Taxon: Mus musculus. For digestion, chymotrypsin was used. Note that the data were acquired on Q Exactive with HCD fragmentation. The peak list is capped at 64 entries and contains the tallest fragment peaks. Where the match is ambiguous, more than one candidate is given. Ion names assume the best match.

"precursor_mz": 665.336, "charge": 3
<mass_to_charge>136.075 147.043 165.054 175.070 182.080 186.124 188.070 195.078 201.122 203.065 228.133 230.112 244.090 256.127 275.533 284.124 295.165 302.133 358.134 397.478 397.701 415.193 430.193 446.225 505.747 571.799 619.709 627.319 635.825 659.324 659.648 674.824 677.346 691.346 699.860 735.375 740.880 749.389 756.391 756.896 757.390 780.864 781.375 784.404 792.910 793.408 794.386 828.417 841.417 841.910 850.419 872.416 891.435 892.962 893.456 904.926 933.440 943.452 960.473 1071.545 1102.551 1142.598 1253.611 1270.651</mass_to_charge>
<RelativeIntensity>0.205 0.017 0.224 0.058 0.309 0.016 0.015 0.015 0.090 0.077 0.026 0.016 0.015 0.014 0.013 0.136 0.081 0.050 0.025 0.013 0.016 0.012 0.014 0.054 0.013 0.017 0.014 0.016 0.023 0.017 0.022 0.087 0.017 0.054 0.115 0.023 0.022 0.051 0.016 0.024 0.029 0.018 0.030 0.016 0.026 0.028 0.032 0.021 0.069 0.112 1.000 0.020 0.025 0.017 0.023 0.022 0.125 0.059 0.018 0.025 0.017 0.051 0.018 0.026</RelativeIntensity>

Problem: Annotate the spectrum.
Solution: 850.419 b17++; 182.080 y1+; 136.075 Y immonium; 284.124 b3-H2O+; 841.910 b17-NH3++; 201.122 internal SL; 295.165 y2+; 203.065 b2+; 841.417 b17-H2O++; 943.452 b9+; 175.070 a2+; 1142.598 b11+; 302.133 b3+; 757.390 b15++; 793.408 b16++ 13C; 228.133 internal VQ; 792.910 b16++; 1071.545 b10+; 358.134 internal NGAD; 659.648 precursor-NH3+++; 872.416 b8+; 659.324 precursor-H2O+++; 571.799 b11++; 784.404 b16-NH3++; 244.090 internal GAD; 430.193 b4+; 415.193 internal QSAQ

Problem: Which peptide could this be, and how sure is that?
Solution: {"DSVQSAQRAKASLNGADIY": "near certain"}

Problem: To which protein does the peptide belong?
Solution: Heterogeneous nuclear ribonucleoprotein L (Hnrnpl, Q8R081), residues 236 to 254.

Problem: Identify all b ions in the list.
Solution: b2, b3, b4, b8, b9, b10, b11, b15, b16 and b17.